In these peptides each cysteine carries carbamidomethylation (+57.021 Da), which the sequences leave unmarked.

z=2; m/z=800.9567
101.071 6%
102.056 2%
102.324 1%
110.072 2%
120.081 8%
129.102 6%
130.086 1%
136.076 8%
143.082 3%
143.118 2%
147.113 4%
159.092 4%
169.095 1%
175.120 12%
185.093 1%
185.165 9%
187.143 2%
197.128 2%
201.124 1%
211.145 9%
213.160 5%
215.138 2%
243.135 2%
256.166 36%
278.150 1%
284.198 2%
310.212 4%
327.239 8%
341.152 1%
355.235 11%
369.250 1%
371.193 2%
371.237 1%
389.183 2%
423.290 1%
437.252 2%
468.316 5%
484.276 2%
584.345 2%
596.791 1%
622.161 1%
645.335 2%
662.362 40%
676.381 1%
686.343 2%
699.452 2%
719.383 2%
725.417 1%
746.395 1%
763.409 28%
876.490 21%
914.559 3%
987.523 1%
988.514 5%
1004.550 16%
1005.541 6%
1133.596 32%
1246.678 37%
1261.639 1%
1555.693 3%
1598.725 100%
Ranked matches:
1) AALVLEQLTPQYVR | 99%
PTMs: none
Formula: C73H121N19O21
Calculated monoisotopic mass: 1599.8984 Da
Precursor error: +0.3 ppm
Share of listed intensity explained: 62%
Backbone bonds with an ion: 10 of 13
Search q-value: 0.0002
Stretches of unproven order: P10-Q11, Y12-V13
Marked peaks: 662.362: y(5), 1246.678: y(10), 256.166: b(3), 1133.596: y(9), 763.409: y(6), 876.490: y(7), 1004.550: y(8), 175.120: y(1), 355.235: b(4), 185.165: int(LV-CO), 136.076: imm Y, 327.239: a(4), 101.071: imm Q, 213.160: int(LV), 468.316: b(5), 143.082: b(2), 437.252: y(3), 187.143: int(LT-CO), 371.193: int(LEQ), 284.198: int(ALV), 484.276: int(LEQL), 645.335: y(5)-NH3, 389.183: int(PQY), 197.128: int(LT-H2O), 243.135: int(LE), 215.138: int(LT), 102.056: imm E, 725.417: b(7), 987.523: y(8)-NH3

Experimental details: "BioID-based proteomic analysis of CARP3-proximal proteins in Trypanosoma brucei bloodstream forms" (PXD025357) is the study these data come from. The sample analysed here came from Trypanosoma brucei. Experimental condition: material: cells; time: bloodstream form. Digestion: trypsin. The mass spectrometer was Q Exactive. Fragment m/z values are singly charged equivalents where a charge could be assigned, and as recorded otherwise.